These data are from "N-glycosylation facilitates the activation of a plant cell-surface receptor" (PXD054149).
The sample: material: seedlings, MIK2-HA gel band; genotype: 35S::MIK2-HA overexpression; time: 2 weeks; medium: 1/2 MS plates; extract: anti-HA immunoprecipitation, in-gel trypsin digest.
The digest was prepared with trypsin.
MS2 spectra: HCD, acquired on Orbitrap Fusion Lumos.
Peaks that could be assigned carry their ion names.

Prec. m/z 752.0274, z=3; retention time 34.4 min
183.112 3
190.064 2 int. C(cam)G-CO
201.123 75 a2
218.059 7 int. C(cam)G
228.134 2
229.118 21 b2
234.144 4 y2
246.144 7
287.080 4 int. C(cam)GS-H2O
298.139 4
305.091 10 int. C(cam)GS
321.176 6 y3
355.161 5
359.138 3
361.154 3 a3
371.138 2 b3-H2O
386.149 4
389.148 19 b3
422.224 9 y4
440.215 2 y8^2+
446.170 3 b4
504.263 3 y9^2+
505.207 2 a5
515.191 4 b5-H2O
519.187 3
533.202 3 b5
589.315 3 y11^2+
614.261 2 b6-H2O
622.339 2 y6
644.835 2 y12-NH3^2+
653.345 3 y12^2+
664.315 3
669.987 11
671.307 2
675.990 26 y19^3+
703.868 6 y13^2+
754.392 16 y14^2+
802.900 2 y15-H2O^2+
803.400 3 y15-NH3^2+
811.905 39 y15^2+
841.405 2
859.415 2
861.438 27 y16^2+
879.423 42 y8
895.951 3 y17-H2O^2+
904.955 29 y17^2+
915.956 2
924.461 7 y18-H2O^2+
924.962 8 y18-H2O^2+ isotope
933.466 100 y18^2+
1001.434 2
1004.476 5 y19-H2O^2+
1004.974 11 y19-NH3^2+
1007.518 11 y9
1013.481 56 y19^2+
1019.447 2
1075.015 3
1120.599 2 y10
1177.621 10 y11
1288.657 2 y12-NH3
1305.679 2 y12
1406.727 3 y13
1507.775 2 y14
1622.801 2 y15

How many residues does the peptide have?
A total of 21 residues.

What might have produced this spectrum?
DLC(cam)GSVN(deam)TTQGLKPC(cam)SITSSK [0.99]